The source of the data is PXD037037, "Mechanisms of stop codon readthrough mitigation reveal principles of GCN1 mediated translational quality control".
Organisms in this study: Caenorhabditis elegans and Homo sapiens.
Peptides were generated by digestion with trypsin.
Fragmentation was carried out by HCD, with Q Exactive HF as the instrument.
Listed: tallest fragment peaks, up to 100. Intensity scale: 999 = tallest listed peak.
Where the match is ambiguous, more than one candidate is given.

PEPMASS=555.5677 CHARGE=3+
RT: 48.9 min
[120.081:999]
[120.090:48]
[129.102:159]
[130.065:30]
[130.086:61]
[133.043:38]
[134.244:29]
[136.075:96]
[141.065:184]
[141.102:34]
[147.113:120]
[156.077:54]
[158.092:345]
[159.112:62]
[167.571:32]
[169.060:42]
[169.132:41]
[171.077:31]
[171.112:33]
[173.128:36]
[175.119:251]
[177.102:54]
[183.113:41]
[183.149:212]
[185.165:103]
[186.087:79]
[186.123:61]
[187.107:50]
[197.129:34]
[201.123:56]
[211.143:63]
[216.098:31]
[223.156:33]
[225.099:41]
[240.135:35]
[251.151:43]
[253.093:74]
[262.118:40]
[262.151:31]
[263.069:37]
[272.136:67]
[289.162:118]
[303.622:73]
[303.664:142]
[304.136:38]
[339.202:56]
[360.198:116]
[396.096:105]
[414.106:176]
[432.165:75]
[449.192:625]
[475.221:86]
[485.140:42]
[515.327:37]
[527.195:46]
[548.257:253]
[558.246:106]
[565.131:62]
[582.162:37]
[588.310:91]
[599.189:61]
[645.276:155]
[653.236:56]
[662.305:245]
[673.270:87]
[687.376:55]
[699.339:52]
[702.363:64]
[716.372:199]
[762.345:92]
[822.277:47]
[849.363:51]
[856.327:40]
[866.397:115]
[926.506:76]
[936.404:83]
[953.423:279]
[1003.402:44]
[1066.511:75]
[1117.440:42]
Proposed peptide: N[Deamidated]AC[Carbamidomethyl]DHLSGFNVC[Carbamidomethyl]NR (0.35)
Measured neutral mass: 1663.681 Da
Matched peaks:
120.081  imm(F)
133.043  imm(C(cam))
158.092  y1-17
169.060  b2-18
173.128  int. LS-28
175.119  y1
183.113  int. LS-18
201.123  int. LS
223.156  int. HL-28
225.099  y3^2
251.151  int. HL
253.093  int. DH
262.118  int. FN
272.136  y2-17
289.162  y2
432.165  y3-17
449.192  y3
548.257  y4
582.162  b5-17
599.189  b5
645.276  y5-17
662.305  y5
849.363  y7-17
856.327  b8
866.397  y7
936.404  y8-17
953.423  y8
1003.402  b9
1066.511  y9
1117.440  b10